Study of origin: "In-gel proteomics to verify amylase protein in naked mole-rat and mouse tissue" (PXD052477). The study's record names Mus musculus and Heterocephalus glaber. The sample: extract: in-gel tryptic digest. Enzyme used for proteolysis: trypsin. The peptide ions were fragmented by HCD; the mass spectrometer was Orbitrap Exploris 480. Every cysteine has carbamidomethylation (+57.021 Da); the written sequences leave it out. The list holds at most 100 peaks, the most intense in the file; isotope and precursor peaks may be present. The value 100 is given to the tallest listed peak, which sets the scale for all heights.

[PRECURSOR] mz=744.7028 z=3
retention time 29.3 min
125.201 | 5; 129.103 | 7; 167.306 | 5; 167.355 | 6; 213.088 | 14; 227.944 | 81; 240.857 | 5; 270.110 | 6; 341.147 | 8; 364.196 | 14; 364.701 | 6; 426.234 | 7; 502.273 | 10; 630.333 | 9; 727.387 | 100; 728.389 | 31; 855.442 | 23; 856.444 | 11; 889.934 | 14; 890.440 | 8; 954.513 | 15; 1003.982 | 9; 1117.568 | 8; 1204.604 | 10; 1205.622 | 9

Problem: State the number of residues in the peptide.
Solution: Number of residues: 20.

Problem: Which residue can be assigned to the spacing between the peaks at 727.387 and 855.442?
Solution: gap=128.055; residue=glutamine (Q); residue mass=128.059

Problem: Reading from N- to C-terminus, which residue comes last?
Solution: Arginine, written R.

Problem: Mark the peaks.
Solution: 213.088 (int(PD)) | 270.110 (int(GPD)) | 341.147 (b4) | 364.196 (y6²⁺) | 364.701 (y6²⁺+i) | 502.273 (y4) | 630.333 (y5) | 727.387 (y6) | 728.389 (y6+i) | 855.442 (y7) | 856.444 (y7+i) | 889.934 (y15²⁺) | 890.440 (y15²⁺+i) | 954.513 (y8) | 1003.982 (y17²⁺) | 1117.568 (y9) | 1204.604 (y10)

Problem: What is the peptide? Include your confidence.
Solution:
1. AGPDLTESEKSYVQPQAQQR (99%)